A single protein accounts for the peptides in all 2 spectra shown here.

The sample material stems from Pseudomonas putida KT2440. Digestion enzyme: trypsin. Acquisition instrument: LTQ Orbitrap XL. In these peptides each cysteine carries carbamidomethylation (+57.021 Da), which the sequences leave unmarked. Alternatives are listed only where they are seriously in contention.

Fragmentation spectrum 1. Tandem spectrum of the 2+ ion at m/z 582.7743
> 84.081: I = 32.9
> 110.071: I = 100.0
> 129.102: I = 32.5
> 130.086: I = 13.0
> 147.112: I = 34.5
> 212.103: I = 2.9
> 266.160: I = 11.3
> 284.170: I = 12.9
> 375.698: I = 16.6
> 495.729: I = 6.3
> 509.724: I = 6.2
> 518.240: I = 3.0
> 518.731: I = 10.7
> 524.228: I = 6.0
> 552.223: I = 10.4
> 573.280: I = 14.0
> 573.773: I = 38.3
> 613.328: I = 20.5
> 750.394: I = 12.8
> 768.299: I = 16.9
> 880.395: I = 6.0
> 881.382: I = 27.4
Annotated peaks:
110.071	H immonium
573.773	p-H2O^2
147.112	y1
84.081	K-NH3 immonium
129.102	y1-H2O
881.382	b8
613.328	y5
768.299	b7
375.698	y6^2
130.086	y1-NH3
284.170	y2
750.394	y6
266.160	y2-H2O
552.223	b5
509.724	b9^2
524.228	a5
Proposed sequence: [Gln->pyro-Glu]-QTAMHSELHK 0.99

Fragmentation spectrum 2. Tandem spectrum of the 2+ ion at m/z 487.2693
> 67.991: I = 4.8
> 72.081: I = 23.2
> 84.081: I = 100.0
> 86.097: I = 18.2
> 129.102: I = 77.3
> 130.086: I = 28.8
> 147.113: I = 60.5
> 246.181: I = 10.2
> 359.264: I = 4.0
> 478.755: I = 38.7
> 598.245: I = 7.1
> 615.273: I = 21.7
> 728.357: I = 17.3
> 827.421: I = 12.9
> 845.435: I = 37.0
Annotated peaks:
84.081	K-NH3 immonium
129.102	y1-H2O
147.113	y1
478.755	p-NH3^2
845.435	y8
130.086	y1-NH3
72.081	V immonium
615.273	b6
86.097	L/I immonium
728.357	b7
827.421	b8
246.181	y2
598.245	b6-NH3
359.264	y3
Proposed sequence: KGAENDLVK 0.99

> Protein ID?
Glyceraldehyde-3-phosphate dehydrogenase (gapB, Q88KZ0).

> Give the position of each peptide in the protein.
KGAENDLVK (174-182), QTAMHSELHK (409-418).

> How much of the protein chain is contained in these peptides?
The coverage comes to 19 of 487 residues, or 4%.